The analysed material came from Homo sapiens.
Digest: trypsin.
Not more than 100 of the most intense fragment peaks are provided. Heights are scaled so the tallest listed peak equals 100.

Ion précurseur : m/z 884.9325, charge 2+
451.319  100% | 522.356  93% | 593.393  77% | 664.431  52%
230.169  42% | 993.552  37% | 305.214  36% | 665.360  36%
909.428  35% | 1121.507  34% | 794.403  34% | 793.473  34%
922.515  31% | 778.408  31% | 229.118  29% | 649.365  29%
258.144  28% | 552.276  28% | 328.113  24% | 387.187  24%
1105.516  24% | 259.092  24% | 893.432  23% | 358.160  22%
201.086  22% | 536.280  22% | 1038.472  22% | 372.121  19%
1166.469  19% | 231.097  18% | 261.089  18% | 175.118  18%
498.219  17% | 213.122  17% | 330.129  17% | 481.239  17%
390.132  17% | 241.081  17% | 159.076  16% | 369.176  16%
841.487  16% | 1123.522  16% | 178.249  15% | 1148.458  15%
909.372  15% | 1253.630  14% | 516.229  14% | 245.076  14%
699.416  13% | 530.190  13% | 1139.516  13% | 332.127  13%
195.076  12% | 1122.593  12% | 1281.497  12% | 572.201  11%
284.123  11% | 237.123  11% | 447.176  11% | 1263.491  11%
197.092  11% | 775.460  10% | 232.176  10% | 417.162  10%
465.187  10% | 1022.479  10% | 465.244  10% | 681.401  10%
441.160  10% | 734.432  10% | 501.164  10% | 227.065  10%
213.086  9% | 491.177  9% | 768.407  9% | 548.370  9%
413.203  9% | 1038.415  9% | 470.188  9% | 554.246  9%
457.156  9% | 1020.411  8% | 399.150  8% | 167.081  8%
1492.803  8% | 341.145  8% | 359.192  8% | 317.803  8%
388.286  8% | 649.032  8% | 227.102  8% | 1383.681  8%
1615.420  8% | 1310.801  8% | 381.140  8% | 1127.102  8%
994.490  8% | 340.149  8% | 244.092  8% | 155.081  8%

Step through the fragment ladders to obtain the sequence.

The precursor appears at m/z 884.9325 with charge 2+; its neutral mass is 1767.850 Da.

The y ladder begins at 19.018 (water plus a proton) and is read from the C-terminus:
y1 451.319: +432.301 = K(+304.21)
y2 522.356: +71.037 = A
y3 593.393: +71.037 = A
y4 664.431: +71.038 = A
y5 793.473: +129.042 = E
y6 922.515: +129.042 = E
y7 993.552: +71.037 = A
y8 1122.593: +129.041 = E
y9 1253.630: +131.037 = M
How far from the last y ion to MH+? 515.23 = residues left unassigned

b ions, from the N-terminus, starting at a proton (1.007):
b2 159.076: +158.069 = a mass that would fit A + S, or G + T
b3 258.144: +99.068 = V
b4 387.187: +129.043 = E
b5 516.229: +129.042 = E

That gives [158.069]VEEMEAEEAAAK(+304.21); these steps do not settle the rest.

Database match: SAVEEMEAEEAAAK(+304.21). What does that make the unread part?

158.069 = SA (calculated 158.069)
Peptide mass: 1767.852 Da (calculated).

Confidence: confident
Fragment assignments: 451.319 y1; 522.356 y2; 593.393 y3; 664.431 y4; 993.552 y7; 305.214 cleaved tag; 793.473 y5; 922.515 y6; 258.144 b3; 387.187 b4; 358.160 VEE internal; 372.121 EEM-H2O internal; 498.219 b5-H2O; 330.129 EAE internal; 390.132 EEM internal; 159.076 b2; 369.176 b4-H2O; 1253.630 y9; 516.229 b5; 332.127 MEA internal; 1122.593 y8; 775.460 y5-H2O; 359.192 a4; 340.149 VEE-H2O internal